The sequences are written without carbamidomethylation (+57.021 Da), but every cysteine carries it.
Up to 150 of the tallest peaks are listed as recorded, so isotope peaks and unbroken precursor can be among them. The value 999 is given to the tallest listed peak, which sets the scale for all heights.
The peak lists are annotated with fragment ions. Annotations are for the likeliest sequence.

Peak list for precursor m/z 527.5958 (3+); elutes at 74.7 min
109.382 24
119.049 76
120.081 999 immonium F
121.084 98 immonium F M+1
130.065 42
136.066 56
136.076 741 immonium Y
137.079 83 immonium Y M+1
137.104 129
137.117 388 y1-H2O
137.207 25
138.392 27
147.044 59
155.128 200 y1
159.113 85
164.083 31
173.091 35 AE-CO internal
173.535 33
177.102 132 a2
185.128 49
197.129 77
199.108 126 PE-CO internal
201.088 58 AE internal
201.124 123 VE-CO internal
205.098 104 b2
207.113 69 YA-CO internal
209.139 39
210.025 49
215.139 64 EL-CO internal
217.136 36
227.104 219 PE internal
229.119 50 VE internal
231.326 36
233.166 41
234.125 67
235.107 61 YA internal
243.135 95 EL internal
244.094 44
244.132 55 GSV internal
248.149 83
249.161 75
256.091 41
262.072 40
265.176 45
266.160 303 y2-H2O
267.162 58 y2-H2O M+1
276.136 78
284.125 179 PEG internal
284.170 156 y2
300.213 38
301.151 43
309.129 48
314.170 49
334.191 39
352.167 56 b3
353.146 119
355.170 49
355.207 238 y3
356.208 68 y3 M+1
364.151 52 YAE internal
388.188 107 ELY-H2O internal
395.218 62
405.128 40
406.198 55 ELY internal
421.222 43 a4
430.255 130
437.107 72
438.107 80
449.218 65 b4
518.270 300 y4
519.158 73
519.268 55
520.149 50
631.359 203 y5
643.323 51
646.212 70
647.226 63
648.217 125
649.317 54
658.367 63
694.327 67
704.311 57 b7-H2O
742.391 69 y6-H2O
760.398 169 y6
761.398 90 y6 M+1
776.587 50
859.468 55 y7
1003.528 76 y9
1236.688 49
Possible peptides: {"FGFPEGSVELYAEK[+8.0142]": "99%"}
Modifications: a heavy SILAC label on K14
Precursor error: +0.4 ppm
Share of listed intensity explained: 68%
Backbone bonds with an ion: 11 of 13
Taxon: Homo sapiens
Residues whose order the peaks leave open: F1-G2, G6-S7

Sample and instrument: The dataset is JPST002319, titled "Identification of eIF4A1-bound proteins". Source organism: Homo sapiens. Sample conditions: strain: HEK293; material: cells; extract: streptavidin pulldown; silac mix: light naive cells vs heavy SBP-tagged eIF4A1-expressing cells. Cleaved with trypsin. The mass spectrometer used for acquisition was Q Exactive.